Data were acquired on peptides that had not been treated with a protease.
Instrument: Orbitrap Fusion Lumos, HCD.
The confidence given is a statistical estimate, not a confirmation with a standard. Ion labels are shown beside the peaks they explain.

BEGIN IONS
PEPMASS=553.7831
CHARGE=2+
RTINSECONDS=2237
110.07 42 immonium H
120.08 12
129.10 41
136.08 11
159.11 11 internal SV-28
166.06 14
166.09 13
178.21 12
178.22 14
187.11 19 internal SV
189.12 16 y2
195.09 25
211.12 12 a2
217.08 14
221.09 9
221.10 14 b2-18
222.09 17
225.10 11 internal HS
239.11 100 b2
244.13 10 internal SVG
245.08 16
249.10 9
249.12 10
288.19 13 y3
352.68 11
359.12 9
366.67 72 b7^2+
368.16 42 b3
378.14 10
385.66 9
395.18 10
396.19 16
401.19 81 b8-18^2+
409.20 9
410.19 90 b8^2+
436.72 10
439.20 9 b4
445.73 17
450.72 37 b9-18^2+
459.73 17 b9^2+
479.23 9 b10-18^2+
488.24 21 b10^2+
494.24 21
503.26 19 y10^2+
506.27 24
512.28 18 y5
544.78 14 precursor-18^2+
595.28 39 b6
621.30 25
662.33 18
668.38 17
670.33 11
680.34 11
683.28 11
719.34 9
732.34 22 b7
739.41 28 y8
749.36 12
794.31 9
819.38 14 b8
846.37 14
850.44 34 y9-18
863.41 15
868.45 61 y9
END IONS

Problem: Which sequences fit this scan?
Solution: THEAGVHSVGL (99%)